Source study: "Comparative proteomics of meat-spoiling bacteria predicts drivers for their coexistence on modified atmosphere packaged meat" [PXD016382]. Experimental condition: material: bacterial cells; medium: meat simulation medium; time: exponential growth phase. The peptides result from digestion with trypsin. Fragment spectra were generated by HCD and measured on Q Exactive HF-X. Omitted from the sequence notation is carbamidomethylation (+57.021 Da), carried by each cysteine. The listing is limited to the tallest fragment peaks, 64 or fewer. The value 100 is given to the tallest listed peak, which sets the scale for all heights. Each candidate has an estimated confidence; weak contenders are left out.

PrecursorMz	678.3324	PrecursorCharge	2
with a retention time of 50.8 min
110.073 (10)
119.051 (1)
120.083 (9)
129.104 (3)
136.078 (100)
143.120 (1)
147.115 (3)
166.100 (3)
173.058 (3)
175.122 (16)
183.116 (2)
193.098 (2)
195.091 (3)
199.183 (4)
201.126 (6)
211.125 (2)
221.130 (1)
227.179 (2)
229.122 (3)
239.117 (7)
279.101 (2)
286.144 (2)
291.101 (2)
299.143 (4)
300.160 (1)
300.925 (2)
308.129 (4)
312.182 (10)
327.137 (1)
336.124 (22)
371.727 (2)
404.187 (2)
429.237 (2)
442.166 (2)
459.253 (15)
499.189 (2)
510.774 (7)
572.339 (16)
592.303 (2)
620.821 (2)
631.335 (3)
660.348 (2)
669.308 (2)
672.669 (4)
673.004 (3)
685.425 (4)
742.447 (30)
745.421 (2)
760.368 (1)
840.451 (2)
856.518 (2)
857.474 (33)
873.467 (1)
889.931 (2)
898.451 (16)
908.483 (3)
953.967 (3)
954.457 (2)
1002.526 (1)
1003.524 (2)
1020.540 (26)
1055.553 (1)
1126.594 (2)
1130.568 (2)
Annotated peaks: 175.122 = y1, 312.182 = y2, 459.253 = y3, 572.339 = y4, 685.425 = y5, 742.447 = y6, 371.727 = y6++, 857.474 = y7, 429.237 = y7++, 1020.540 = y8, 510.774 = y8++, 592.303 = y9++, 620.821 = y10++, 173.058 = b2, 336.124 = b3, 499.189 = b4, 840.451 = y7-NH3, 1002.526 = y8-H2O, 308.129 = a3, 199.183 = int. LL-CO, 227.179 = int. LL, 279.101 = int. YD, 286.144 = int. DGL, 299.143 = int. YY-CO, 327.137 = int. YY, 442.166 = int. YYD, 110.073 = imm H, 120.083 = imm F, 136.078 = imm Y, 1003.524 = y8-H2O M+1
Candidate peptides:
1) DGYYDGLLFHR, probability 99%
Mods: none; Chemical formula: C63H86N16O18; Calculated monoisotopic mass: 1354.6306 Da; Error: +14.5 ppm; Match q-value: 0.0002; Neutral mass: 1354.650 Da